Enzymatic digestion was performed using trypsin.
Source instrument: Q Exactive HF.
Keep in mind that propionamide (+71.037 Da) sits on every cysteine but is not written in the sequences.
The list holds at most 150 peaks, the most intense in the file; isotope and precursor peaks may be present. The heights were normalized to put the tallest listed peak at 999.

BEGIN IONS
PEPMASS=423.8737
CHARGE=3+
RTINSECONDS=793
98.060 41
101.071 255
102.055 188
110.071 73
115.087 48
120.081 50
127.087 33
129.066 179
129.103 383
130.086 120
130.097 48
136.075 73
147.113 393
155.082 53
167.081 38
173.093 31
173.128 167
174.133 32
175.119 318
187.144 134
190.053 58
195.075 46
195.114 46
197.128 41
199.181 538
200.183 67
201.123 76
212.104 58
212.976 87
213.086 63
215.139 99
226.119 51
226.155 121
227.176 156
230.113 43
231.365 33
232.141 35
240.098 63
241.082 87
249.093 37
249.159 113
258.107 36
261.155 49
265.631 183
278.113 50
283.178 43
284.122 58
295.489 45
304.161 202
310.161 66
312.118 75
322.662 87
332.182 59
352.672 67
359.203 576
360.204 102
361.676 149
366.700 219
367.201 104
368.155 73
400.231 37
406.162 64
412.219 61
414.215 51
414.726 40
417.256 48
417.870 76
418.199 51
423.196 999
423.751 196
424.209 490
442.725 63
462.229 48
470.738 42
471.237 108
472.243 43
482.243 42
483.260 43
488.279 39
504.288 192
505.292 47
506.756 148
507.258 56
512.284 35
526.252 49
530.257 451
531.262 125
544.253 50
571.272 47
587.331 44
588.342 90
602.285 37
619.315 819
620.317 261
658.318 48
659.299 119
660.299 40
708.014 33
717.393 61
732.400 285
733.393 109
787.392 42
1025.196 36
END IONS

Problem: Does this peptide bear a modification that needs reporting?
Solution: None to report.

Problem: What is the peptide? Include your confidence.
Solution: QEAGPKEPEER (confidence 99%)

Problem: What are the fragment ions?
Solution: {"101.071": "a1", "102.055": "imm(E)", "175.119": "y1", "226.119": "internal AGP", "230.113": "a2", "240.098": "b2-H2O", "241.082": "b2-NH3", "258.107": "b2", "265.631": "y4²⁺", "283.178": "internal GPK", "304.161": "y2", "312.118": "b3-NH3", "361.676": "b7-H2O²⁺", "368.155": "b4-H2O", "412.219": "internal GPKE", "417.870": "prec-H2O³⁺", "418.199": "prec-NH3³⁺", "442.725": "y7²⁺", "462.229": "y8-H2O²⁺", "471.237": "y8²⁺", "506.756": "y9²⁺", "507.258": "y9²⁺ iso1", "530.257": "y4", "531.262": "y4 iso1", "571.272": "y10²⁺", "659.299": "y5", "660.299": "y5 iso1", "787.392": "y6"}

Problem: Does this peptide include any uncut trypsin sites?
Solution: Missed cleavages: 1; C-terminal to K6.

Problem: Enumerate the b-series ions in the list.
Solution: b2.

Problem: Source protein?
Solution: Golgi integral membrane protein 4 (GOLIM4, E1BAB5), residues 323 to 333.